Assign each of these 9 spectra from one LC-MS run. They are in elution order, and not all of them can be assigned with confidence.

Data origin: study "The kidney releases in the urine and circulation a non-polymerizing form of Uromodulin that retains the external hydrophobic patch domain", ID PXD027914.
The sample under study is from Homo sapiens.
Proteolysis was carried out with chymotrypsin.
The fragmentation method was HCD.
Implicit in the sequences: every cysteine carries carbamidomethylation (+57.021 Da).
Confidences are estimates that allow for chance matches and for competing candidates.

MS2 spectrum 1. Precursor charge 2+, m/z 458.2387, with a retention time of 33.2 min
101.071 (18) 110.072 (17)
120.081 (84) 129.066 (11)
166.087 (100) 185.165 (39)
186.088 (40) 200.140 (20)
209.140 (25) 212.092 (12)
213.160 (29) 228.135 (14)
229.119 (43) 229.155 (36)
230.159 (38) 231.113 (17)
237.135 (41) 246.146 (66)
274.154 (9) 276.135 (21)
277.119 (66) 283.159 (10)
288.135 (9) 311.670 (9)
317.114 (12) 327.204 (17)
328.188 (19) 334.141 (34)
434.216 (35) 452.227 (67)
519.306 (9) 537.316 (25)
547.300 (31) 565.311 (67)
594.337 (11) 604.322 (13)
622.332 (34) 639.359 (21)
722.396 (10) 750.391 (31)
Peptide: HVGGTLGQF, probability 99%
Elemental formula: C41H62N12O12; Mass error: +2.0 ppm; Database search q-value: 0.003
Fragment annotation: 101.071 (immonium Q), 110.072 (immonium H), 120.081 (immonium F), 166.087 (y1), 186.088 (internal GQ), 209.140 (a2), 237.135 (b2), 274.154 (b6-H2O(2+)), 276.135 (y2-H2O), 277.119 (y2-NH3), 283.159 (b6(2+)), 311.670 (b7(2+)), 334.141 (y3-NH3), 434.216 (b5-H2O), 452.227 (b5), 537.316 (a6), 547.300 (b6-H2O), 565.311 (b6), 594.337 (a7), 604.322 (b7-H2O), 622.332 (b7), 722.396 (a8), 750.391 (b8)

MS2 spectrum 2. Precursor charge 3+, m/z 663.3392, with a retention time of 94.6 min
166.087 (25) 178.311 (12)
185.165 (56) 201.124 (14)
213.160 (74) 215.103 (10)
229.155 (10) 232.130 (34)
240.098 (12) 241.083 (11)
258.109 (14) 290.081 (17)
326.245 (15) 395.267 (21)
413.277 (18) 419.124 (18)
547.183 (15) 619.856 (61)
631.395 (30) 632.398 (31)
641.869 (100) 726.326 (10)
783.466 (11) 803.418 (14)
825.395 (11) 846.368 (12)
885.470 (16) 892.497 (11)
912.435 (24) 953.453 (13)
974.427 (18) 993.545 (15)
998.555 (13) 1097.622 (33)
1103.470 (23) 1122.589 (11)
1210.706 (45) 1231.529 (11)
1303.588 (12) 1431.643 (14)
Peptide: VLISLQEAKDICEEQVN, probability 90%
Elemental formula: C84H142N22O31S; Mass error: +1.3 ppm; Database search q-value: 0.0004
Fragment annotation: 185.165 (a2), 213.160 (b2), 215.103 (y2-NH3), 232.130 (y2), 326.245 (b3), 395.267 (b4-H2O), 413.277 (b4), 419.124 (internal CEE), 547.183 (internal CEEQ), 783.466 (b7), 1097.622 (b10), 1210.706 (b11)

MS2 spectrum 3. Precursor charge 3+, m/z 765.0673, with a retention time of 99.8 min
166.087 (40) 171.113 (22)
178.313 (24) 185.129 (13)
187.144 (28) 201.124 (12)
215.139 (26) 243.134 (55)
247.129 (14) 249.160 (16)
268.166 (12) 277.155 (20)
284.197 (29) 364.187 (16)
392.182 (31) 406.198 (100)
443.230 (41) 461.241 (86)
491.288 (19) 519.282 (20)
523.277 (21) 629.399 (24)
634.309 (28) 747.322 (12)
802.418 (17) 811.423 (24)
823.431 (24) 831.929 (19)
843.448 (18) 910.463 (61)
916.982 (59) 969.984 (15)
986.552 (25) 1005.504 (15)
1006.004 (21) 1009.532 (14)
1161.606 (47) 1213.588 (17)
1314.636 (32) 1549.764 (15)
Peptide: GIIATSEPPAKESHPGLFPPTF, probability 90%
Elemental formula: C107H161N25O31; Mass error: +0.5 ppm; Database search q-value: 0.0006
Fragment annotation: 166.087 (y1), 171.113 (b2), 268.166 (internal PGL), 284.197 (b3), 364.187 (y3), 443.230 (y4-H2O), 461.241 (y4), 802.418 (y15-H2O(2+)), 811.423 (y15(2+)), 843.448 (b17(2+)), 910.463 (y17-H2O(2+)), 916.982 (b18(2+)), 969.984 (y18(2+)), 1005.504 (y19(2+)), 1006.004 (y19(2+)+i)

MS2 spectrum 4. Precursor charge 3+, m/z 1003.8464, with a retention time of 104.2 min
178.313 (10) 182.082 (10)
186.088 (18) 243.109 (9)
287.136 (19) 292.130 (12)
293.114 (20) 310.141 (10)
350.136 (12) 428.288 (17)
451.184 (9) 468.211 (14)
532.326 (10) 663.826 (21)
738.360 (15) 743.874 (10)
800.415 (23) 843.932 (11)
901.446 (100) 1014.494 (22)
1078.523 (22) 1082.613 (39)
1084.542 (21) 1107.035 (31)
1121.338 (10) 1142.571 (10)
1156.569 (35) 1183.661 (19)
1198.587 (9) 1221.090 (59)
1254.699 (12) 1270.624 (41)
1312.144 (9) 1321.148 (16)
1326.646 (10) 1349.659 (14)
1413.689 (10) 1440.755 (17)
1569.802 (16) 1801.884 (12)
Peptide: NQELRADGTVNQIEGEATPVN(deam)LTEPAKL selected as M+1, probability 90%
Elemental formula: C127H210N36O48
Fragment annotation: 243.109 (b2), 428.288 (y4), 468.211 (b4-NH3), 663.826 (b12(2+)), 1082.613 (y10), 1084.542 (b10), 1183.661 (y11), 1198.587 (b11), 1254.699 (y12), 1326.646 (b12), 1440.755 (y14), 1569.802 (y15)

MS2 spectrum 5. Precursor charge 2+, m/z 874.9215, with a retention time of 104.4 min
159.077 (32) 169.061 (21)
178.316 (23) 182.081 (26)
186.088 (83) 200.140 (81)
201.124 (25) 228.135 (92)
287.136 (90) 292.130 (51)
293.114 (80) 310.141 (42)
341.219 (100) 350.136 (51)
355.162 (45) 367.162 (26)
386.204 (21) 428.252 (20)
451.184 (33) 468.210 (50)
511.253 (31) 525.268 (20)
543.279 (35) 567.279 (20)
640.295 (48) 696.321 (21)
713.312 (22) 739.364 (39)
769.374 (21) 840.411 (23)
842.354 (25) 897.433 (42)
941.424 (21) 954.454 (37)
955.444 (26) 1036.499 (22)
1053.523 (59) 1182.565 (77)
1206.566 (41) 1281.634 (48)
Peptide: NLLSDPEQGVEVTGQY, probability 99%
Elemental formula: C75H117N19O29; Mass error: +1.1 ppm; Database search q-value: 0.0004
Fragment annotation: 159.077 (internal TG), 182.081 (y1), 186.088 (internal QG), 200.140 (a2), 201.124 (internal LS), 228.135 (b2), 287.136 (internal TGQ), 292.130 (y2-H2O), 293.114 (y2-NH3), 310.141 (y2), 341.219 (b3), 350.136 (y3-NH3), 355.162 (internal PEQ), 367.162 (y3), 386.204 (internal VTGQ), 428.252 (b4), 451.184 (y4-NH3), 468.210 (y4), 511.253 (internal PEQGV), 525.268 (b5-H2O), 543.279 (b5), 567.279 (y5), 640.295 (internal PEQGVE), 696.321 (y6), 769.374 (b7), 897.433 (b8), 954.454 (b9), 1036.499 (b10-NH3), 1053.523 (b10), 1182.565 (b11), 1206.566 (y11), 1281.634 (b12)

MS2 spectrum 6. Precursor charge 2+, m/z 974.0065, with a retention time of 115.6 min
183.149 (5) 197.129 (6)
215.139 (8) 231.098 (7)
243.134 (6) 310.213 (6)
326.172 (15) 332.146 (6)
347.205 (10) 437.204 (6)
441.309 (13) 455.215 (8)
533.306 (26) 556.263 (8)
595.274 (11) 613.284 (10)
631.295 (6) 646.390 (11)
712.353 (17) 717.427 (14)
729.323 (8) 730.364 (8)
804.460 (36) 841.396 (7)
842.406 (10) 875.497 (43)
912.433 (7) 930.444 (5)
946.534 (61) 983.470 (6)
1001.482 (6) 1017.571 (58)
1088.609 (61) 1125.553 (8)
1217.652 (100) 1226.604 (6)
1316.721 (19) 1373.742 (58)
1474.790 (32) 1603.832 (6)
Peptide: ELTETGVEAAAASAISVART, probability 99%
Elemental formula: C81H139N23O32; Mass error: +1.4 ppm; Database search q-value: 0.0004
Fragment annotation: 215.139 (a2), 231.098 (internal TE), 243.134 (b2), 326.172 (b3-H2O), 332.146 (internal TET), 347.205 (y3), 455.215 (b4-H2O), 533.306 (y5), 556.263 (b5-H2O), 613.284 (b6-H2O), 631.295 (b6), 646.390 (y6), 712.353 (b7-H2O), 717.427 (y7), 730.364 (b7), 804.460 (y8), 841.396 (b8-H2O), 875.497 (y9), 912.433 (b9-H2O), 930.444 (b9), 946.534 (y10), 983.470 (b10-H2O), 1001.482 (b10), 1017.571 (y11), 1088.609 (y12), 1125.553 (b12-H2O), 1217.652 (y13), 1316.721 (y14), 1373.742 (y15), 1474.790 (y16), 1603.832 (y17)

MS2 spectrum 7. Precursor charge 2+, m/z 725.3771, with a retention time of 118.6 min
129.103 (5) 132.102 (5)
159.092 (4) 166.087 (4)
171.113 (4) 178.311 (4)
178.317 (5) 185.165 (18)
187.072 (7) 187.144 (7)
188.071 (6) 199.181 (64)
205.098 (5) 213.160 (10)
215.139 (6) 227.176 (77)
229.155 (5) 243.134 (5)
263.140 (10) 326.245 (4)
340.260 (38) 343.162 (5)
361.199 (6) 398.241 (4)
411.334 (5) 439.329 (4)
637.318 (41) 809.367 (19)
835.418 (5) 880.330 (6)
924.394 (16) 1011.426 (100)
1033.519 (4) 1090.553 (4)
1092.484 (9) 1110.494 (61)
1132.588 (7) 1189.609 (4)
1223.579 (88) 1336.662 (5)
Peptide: IILVSDGDPTVGEL with a sodium ion in place of a proton (+21.982 Da) (unlocalised), probability 90%
Fragment annotation: 132.102 (y1), 185.165 (internal LV-CO), 187.072 (internal GE), 199.181 (a2), 213.160 (internal LV), 227.176 (b2), 243.134 (y2-H2O), 326.245 (internal ILV), 340.260 (b3), 411.334 (a4), 439.329 (b4), 809.367 (y8), 835.418 (b8), 924.394 (y9), 1011.426 (y10), 1033.519 (b10), 1092.484 (y11-H2O), 1110.494 (y11), 1132.588 (b11), 1189.609 (b12), 1223.579 (y12), 1336.662 (y13)

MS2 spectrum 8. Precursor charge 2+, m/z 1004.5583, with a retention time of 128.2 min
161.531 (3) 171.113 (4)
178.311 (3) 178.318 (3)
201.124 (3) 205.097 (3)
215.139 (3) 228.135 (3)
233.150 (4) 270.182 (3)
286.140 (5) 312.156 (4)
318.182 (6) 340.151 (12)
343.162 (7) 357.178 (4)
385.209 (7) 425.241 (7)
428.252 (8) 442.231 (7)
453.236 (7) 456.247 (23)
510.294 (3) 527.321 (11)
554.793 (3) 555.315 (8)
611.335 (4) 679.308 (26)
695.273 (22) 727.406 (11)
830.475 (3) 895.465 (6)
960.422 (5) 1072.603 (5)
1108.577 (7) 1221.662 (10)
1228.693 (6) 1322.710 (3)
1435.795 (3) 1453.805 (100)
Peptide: VAVDGIPQGVLERN(deam)NVITL, probability 50%; alternatively VAVDGIPQGVLERNN(deam)VITL, probability 45%
The fragments leave the site open.
Fragment annotation (first sequence): 171.113 (b2), 215.139 (y2-H2O), 233.150 (y2), 270.182 (b3), 286.140 (internal AVD), 343.162 (internal AVDG), 385.209 (b4), 428.252 (internal NVIT), 442.231 (b5), 527.321 (a6), 555.315 (b6), 727.406 (y13(2+)), 830.475 (y7), 1072.603 (y9), 1228.693 (y11), 1435.795 (y13-H2O), 1453.805 (y13)

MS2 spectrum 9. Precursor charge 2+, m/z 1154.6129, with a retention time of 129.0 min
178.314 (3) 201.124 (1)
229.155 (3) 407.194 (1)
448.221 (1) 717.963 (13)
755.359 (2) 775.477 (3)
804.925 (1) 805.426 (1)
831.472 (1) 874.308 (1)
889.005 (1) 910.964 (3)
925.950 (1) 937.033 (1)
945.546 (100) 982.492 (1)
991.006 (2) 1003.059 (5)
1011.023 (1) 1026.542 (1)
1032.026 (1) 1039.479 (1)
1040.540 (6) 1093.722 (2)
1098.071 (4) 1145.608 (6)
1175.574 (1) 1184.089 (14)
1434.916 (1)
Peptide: SSEDPNEDIVERNIRIIVPL, probability 90%
Elemental formula: C99H166N28O35; Mass error: +1.8 ppm; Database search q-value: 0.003
Fragment annotation: 229.155 (y2), 717.963 (y12(2+)), 775.477 (y13(2+)), 874.308 (b8), 925.950 (b16-NH3(2+)), 937.033 (y16-NH3(2+)), 945.546 (y16(2+)), 982.492 (b17-NH3(2+)), 991.006 (b17(2+)), 1003.059 (y17(2+)), 1032.026 (b18-NH3(2+)), 1040.540 (b18(2+)), 1093.722 (y9), 1145.608 (precursor-H2O(2+)), 1434.916 (y12)